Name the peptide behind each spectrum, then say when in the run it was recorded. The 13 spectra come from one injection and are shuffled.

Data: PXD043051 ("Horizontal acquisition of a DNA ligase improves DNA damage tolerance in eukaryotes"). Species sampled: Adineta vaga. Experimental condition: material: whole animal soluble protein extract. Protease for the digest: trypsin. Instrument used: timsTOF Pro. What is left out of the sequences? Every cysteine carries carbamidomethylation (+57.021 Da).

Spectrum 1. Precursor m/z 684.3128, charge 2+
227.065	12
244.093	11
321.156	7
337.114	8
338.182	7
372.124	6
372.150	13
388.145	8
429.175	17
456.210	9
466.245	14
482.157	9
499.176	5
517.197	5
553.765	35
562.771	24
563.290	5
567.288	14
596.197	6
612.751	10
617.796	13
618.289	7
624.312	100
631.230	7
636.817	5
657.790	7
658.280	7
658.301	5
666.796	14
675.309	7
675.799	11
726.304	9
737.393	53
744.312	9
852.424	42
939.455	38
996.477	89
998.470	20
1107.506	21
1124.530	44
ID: DQQGSDIGTQYR 99%
Ion assignments:
227.07	b2-NH3
244.09	b2
321.16	y2-NH3
338.18	y2
372.15	b3
388.15	internal QGSD
429.18	b4
466.25	y3
499.18	b5-NH3
553.77	y10-H2O^2+
562.77	y10^2+
567.29	y4
617.80	y11-H2O^2+
618.29	y11-NH3^2+
624.31	y5
631.23	b6
675.31	parent-H2O^2+
675.80	parent-NH3^2+
726.30	b7-H2O
737.39	y6
744.31	b7
852.42	y7
939.46	y8
996.48	y9
1107.51	y10-NH3
1124.53	y10
Eluted at 22.2 min

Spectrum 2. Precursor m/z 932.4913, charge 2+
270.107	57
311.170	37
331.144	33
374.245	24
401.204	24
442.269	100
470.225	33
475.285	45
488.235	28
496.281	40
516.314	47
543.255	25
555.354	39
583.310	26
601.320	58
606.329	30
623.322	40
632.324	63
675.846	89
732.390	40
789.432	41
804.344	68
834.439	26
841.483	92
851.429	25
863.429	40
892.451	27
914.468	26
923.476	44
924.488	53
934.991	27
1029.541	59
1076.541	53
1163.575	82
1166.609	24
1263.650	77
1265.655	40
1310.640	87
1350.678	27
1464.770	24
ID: GTEILSPHGMPLDLLDR 99%
Ion assignments:
270.11	b3-H2O
401.20	b4
496.28	b5-H2O
516.31	y4
583.31	b6-H2O
601.32	b6
623.32	y11-H2O^2+
632.32	y11^2+
675.85	y12^2+
732.39	y13^2+
841.48	y7
892.45	b9
923.48	parent-H2O^2+
1029.54	y9
1166.61	y10
1263.65	y11
1350.68	y12
Eluted at 75.7 min

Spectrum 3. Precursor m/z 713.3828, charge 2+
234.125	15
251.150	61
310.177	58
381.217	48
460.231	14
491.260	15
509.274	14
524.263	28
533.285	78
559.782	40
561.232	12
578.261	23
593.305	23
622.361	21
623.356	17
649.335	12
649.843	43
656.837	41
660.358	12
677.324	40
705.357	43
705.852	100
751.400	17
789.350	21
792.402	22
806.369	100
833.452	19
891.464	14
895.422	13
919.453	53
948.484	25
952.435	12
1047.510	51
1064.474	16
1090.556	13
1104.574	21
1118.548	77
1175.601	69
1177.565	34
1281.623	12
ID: LHAGVDQACLLTK 99%
Ion assignments:
251.15	b2
524.26	b10-H2O^2+
593.31	b6
656.84	y12^2+
792.40	b8
833.45	y7
948.48	y8
952.44	b9
1047.51	b10-H2O
1104.57	y10
1175.60	y11
Eluted at 35.1 min

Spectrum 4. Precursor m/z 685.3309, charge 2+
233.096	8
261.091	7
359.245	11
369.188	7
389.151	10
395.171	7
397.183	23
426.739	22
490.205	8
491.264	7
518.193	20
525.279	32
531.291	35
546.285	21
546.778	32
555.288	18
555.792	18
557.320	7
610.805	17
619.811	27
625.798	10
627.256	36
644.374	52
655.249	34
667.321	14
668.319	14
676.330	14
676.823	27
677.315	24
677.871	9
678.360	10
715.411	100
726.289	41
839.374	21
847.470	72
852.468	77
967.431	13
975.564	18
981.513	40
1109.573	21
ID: MEQEHAIQVER 99%
Ion assignments:
233.10	a2
261.09	b2
389.15	b3
395.17	internal QEH
426.74	y7^2+
491.26	y8^2+
518.19	b4
531.29	y4
546.29	y9-H2O^2+
546.78	y9-NH3^2+
555.29	y9^2+
555.79	y9^2+ isotope
610.81	y10-H2O^2+
619.81	y10^2+
627.26	a5
644.37	y5
655.25	b5
676.33	parent-H2O^2+
676.82	parent-NH3^2+
715.41	y6
726.29	b6
839.37	b7
852.47	y7
967.43	b8
981.51	y8
1109.57	y9
Eluted at 16.7 min

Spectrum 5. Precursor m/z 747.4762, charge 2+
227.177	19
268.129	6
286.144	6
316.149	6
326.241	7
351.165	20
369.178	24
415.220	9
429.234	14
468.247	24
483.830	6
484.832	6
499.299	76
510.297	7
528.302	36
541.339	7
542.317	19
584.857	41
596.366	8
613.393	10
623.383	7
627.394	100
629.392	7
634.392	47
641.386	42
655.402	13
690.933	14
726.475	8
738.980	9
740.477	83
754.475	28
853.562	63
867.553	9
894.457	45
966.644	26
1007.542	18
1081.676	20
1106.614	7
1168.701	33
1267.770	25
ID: LLVSDLLIKPVQR 99%
Ion assignments:
227.18	b2
316.15	internal SDL
326.24	b3
415.22	internal LVSD
429.23	internal SDLL
483.83	y8^2+
499.30	y4
510.30	b5-H2O
528.30	b5
541.34	y9^2+
584.86	y10^2+
613.39	a6
623.38	b6-H2O
627.39	y5
634.39	y11^2+
641.39	b6
690.93	y12^2+
726.48	a7
740.48	y6
754.48	b7
853.56	y7
867.55	b8
966.64	y8
1081.68	y9
1168.70	y10
1267.77	y11
Eluted at 68.3 min

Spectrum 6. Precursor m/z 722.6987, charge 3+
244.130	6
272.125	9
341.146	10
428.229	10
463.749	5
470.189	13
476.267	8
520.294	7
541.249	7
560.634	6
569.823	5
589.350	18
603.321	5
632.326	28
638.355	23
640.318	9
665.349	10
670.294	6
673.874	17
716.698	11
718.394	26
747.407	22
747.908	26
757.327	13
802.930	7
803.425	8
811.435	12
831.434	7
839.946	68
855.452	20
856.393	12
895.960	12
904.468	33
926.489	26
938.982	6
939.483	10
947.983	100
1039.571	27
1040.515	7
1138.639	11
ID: DGVSEGQFAHVLAHELMAVR 99%
Ion assignments:
244.13	a3
272.13	b3
341.15	b4-H2O
428.23	y7^2+
463.75	y8^2+
470.19	b5-H2O
476.27	y4
520.29	y9^2+
569.82	y10^2+
589.35	y5
632.33	y17^3+
638.36	y11^2+
665.35	y18^3+
673.87	y12^2+
716.70	parent-H2O^3+
718.39	y6
747.41	y13^2+
747.91	y13^2+ isotope
802.93	y14-NH3^2+
803.43	y14-NH3^2+ isotope
811.44	y14^2+
831.43	y15-NH3^2+
839.95	y15^2+
855.45	y7
895.96	y16-NH3^2+
904.47	y16^2+
926.49	y8
938.98	y17-H2O^2+
939.48	y17-H2O^2+ isotope
947.98	y17^2+
1039.57	y9
1138.64	y10
Eluted at 76.7 min

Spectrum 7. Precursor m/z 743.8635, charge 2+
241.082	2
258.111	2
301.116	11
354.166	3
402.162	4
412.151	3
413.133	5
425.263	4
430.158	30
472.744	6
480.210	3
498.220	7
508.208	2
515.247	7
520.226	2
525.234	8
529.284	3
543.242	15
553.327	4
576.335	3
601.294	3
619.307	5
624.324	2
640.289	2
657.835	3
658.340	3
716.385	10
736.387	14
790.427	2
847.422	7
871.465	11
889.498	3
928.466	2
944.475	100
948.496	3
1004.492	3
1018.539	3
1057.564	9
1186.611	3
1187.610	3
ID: GDQELPMYQIHR 99%
Ion assignments:
258.11	internal QE
301.12	b3
402.16	a4
412.15	b4-H2O
413.13	b4-NH3
425.26	y3
430.16	b4
472.74	y7^2+
515.25	a5
520.23	internal PMYQ
525.23	b5-H2O
529.28	y8^2+
543.24	b5
553.33	y4
640.29	b6
657.84	y10^2+
658.34	y10^2+ isotope
716.39	y5
847.42	y6
944.48	y7
1057.56	y8
1186.61	y9
1187.61	y9 isotope
Eluted at 38.6 min

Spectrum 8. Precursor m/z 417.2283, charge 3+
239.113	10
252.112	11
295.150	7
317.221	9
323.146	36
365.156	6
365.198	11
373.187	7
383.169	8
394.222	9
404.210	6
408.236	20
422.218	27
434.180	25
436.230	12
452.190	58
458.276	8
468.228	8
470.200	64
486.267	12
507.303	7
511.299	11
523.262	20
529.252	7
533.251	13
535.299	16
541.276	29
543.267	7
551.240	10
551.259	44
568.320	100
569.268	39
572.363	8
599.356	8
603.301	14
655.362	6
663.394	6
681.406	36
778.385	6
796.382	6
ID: HTSGSVLGGHAVK 99%
Ion assignments:
239.11	b2
252.11	internal GGH
317.22	y3
323.15	internal GGHA
365.16	b4-H2O
383.17	b4
452.19	b5-H2O
470.20	b5
511.30	y5
541.28	a6
551.26	b6-H2O
568.32	y6
569.27	b6
681.41	y7
778.39	b9-H2O
Eluted at 3.2 min

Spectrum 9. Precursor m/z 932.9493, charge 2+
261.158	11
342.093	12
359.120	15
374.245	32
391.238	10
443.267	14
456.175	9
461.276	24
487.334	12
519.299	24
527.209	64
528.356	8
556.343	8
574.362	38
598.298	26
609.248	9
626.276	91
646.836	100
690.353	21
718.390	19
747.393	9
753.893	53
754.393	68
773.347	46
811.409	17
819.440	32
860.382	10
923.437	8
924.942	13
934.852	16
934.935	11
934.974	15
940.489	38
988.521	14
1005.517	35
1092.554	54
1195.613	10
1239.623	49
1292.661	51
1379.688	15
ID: DQDPAVFSWTAQQIMK 99%
Ion assignments:
342.09	b3-NH3
359.12	b3
391.24	y3
456.18	b4
519.30	y4
527.21	b5
609.25	b6-NH3
626.28	b6
718.39	y6
753.89	y13^2+
754.39	y13^2+ isotope
773.35	b7
811.41	y14^2+
819.44	y7
860.38	b8
1005.52	y8
1092.55	y9
1239.62	y10
Another precursor seems to contribute: LFLISPPASPPVGWEQK (2+, m/z 933.51): b2 261.16, b3 374.25, b5 574.36, y8 940.49, y11 1195.61, y12 1292.66, y13 1379.69
Eluted at 81.1 min

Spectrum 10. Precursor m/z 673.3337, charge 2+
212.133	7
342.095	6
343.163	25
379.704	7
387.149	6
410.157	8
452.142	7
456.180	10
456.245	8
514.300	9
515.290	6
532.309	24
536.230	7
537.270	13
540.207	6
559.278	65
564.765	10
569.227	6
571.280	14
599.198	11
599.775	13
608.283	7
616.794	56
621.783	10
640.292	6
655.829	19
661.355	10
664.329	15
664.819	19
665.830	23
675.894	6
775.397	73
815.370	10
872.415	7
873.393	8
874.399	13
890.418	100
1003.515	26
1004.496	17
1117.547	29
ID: LDNIDNEQEKK 99%
Ion assignments:
343.16	b3
387.15	internal EQE
456.25	b4
514.30	y4-H2O
515.29	y4-NH3
532.31	y4
559.28	y9^2+
571.28	b5
608.28	y10-NH3^2+
616.79	y10^2+
661.36	y5
664.33	parent-H2O^2+
664.82	parent-NH3^2+
775.40	y6
872.42	y7-H2O
873.39	y7-NH3
890.42	y7
1003.52	y8
1117.55	y9
Eluted at 8.1 min

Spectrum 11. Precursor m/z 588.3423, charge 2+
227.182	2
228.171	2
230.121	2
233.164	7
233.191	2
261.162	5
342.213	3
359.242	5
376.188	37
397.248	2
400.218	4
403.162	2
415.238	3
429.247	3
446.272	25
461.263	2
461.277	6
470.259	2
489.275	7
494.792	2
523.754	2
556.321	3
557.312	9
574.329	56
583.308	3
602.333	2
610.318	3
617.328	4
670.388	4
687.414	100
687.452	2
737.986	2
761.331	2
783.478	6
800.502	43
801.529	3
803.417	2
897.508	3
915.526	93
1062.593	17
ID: LFDILQSALR 99%
Ion assignments:
233.16	a2
261.16	b2
342.21	y3-NH3
359.24	y3
376.19	b3
400.22	internal LQSA
429.25	y4-NH3
446.27	y4
461.28	a4
470.26	internal DILQ
489.28	b4
556.32	y5-H2O
557.31	y5-NH3
574.33	y5
670.39	y6-NH3
687.41	y6
783.48	y7-NH3
800.50	y7
897.51	y8-H2O
915.53	y8
1062.59	y9
Eluted at 80.4 min

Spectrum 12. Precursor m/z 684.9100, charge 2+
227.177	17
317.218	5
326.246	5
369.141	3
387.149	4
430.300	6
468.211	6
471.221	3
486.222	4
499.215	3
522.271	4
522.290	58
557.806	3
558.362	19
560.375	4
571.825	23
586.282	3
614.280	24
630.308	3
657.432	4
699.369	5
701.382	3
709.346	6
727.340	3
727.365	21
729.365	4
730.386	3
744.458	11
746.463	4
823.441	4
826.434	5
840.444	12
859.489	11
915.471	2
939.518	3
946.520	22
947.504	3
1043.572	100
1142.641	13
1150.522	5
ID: ILVPSDSVGAIIGK 99%
Ion assignments:
227.18	b2
317.22	y3
326.25	b3
387.15	internal PSDS
430.30	y4
486.22	internal PSDSV
522.29	y11^2+
558.36	y6
571.83	y12^2+
657.43	y7
744.46	y8
859.49	y9
939.52	b10
946.52	y10
1043.57	y11
1142.64	y12
Eluted at 67.6 min

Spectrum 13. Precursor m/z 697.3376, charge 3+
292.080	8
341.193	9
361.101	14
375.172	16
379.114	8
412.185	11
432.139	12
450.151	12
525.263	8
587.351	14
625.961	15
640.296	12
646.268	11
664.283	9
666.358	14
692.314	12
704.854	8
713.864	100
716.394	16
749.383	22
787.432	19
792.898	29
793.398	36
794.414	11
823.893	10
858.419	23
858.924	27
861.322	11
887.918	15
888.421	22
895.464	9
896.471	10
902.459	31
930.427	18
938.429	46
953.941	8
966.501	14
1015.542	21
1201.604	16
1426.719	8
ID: TLCMSAPQGEIDAETNKPK 99%
Ion assignments:
292.08	internal CM
361.10	internal CMS-H2O
375.17	b3
379.11	internal CMS
412.19	internal PQGE
450.15	internal CMSA
525.26	internal PQGEI
587.35	y5
625.96	y17^3+
640.30	internal PQGEID
646.27	b6-H2O
664.28	b6
704.85	y13-H2O^2+
713.86	y13^2+
716.39	y6
749.38	y14^2+
787.43	y7
792.90	y15^2+
793.40	y15^2+ isotope
858.42	y16^2+
858.92	y16^2+ isotope
902.46	y8
938.43	y17^2+
1015.54	y9
1201.60	y11
1426.72	y13
Another precursor seems to contribute: ALDEATQYSLQR (2+, m/z 697.85): y5 666.36, y6 794.41, y7 895.46, y8 966.50
Eluted at 37.3 min